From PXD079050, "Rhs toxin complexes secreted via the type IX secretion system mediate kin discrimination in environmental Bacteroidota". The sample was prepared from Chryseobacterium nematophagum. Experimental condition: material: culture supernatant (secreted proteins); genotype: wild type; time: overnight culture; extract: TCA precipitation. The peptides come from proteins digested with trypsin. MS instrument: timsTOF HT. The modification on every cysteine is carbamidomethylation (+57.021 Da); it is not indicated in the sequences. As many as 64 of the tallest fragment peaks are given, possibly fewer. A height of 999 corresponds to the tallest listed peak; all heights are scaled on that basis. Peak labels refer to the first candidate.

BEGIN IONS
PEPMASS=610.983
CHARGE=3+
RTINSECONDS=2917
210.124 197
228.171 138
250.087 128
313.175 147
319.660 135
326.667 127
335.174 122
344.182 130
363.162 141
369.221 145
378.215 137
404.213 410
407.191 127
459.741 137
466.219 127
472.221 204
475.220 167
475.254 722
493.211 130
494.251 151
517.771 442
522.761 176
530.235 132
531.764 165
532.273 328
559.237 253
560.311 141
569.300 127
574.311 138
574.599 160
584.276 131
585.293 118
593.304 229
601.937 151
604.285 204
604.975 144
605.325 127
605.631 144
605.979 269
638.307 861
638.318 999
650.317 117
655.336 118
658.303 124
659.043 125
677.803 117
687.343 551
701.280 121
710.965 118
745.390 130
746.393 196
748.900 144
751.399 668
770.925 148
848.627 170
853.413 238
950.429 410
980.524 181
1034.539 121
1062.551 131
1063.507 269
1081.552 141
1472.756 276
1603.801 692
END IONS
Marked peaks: 210.124 = b2-H2O, 319.660 = y6++, 344.182 = b6-H2O++, 404.213 = y4, 472.221 = b4-H2O, 475.220 = b8-H2O++, 475.254 = y5, 531.764 = b9-H2O++, 604.975 = precursor-H2O+++, 638.318 = y6, 687.343 = b6-H2O, 751.399 = y7, 950.429 = b8-NH3, 1063.507 = b9-NH3, 1603.801 = y14
Putative peptide: QVDFSKFDLIYAGAQ(+0.98)K 0.85
Modifications: deamidation on Q15
Theoretical neutral mass: 1829.9200 Da
Source protein: Phosphoserine aminotransferase (serC, A0A3M7LCU4)
Location: 178-193
Neutral mass: 1829.927 Da
Stretches of unproven order: Q1-V2, D3-L9, G13-K16